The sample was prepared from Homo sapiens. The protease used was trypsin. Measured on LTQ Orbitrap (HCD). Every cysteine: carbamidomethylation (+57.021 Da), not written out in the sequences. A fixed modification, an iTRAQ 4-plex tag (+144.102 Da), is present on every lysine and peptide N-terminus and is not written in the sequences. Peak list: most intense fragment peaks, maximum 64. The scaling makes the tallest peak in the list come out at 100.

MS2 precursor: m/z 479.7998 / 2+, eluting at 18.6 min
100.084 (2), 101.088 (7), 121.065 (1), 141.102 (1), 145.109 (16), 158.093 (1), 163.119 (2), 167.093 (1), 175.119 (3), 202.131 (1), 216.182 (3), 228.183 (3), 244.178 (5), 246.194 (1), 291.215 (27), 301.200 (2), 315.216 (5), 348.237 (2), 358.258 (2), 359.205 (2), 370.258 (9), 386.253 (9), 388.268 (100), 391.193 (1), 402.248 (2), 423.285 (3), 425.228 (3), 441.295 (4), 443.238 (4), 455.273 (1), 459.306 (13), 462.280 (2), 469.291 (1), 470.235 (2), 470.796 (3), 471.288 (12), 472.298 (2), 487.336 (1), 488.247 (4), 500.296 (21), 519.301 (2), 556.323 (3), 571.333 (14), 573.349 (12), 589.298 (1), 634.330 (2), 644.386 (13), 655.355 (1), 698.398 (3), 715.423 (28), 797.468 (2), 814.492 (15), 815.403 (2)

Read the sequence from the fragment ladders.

Precursor: m/z 479.7998; charge: 2+; neutral mass: 957.585 Da.

y series, read from the C-terminus, starting from water plus a proton (19.018):
y1 291.215: +272.197 = K(+144.10)
y2 388.268: +97.053 = P
y3 459.306: +71.038 = A
y4 573.349: +114.043 = N
y5 644.386: +71.037 = A
y6 715.423: +71.037 = A
Difference between MH+ and the last y ion: 243.17 = V with the terminal +144.10

b series from the N-terminal end, starting value H+ (1.007):
b1 244.178: +243.171 = V with the terminal +144.10
b2 315.216: +71.038 = A
b3 386.253: +71.037 = A
b4 500.296: +114.043 = N
b5 571.333: +71.037 = A
Between the last b ion and the whole peptide (MH+ - H2O): 369.25 = a gap that could be K(+144.10) + P

Matched to VAANAPK, 957.585 Da calc.

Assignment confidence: 0.99
Matched peaks: y1 +K 291.215, y2 +P 388.268, y3 +A 459.306, y4 +N 573.349, y5 +A 644.386, y6 +A 715.423, b1 +V 244.178, b2 +A 315.216, b3 +A 386.253, b4 +N 500.296, b5 +A 571.333, y2-H2O 370.258, y3-H2O 441.295, y4-NH3 556.323, y6-NH3 698.398, a1 216.182, a3 358.258, a4 472.298, prec-H2O++ 470.796, prec-NH3++ 471.288, tag ion 145.109